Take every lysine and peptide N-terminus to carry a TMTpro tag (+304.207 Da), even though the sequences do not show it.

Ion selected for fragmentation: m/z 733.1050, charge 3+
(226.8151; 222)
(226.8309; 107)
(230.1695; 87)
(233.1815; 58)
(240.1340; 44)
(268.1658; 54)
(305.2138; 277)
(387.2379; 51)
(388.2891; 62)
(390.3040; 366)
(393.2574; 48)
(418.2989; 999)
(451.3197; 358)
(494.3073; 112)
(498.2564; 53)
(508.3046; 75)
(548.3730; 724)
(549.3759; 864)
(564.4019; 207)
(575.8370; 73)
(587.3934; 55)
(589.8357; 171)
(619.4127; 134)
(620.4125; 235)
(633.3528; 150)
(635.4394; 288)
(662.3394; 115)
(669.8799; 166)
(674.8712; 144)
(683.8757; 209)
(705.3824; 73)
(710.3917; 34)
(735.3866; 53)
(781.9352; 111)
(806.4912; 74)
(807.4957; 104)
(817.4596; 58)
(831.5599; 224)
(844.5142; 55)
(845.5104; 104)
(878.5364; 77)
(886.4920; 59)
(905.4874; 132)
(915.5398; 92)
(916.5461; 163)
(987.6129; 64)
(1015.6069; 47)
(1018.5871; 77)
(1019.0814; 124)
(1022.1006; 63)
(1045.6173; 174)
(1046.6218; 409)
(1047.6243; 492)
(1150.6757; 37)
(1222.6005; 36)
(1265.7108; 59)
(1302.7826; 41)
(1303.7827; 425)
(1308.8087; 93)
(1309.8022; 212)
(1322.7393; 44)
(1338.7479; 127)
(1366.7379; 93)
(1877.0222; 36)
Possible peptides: {"RMGLGPVYSTPVALK": "99%"}
Calculated mass: 2196.2950 Da
Share of listed intensity explained: 25%
Backbone bonds with an ion: 7 of 14
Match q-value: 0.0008
Taxon: Bdellovibrio bacteriovorus
Precursor neutral mass: 2196.293 Da
Cleavage: one end was not made by the enzyme
Order taken from the database: R1-V7, P11-V12
Peak identities: 451.3197 y1, 564.4019 y2, 635.4394 y3, 831.5599 y5, 1015.6069 b7, 508.3046 b7 2+, 589.8357 b8 2+, 633.3528 b9 2+, 1366.7379 b10, 683.8757 b10 2+, 781.9352 b12 2+, 817.4596 b13 2+, 674.8712 b10-H2O 2+, 987.6129 a7, 1338.7479 a10, 268.1658 internal LGP, 305.2138 cleaved tag

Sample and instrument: Proteolysis: trypsin. Which instrument? Orbitrap Fusion Lumos.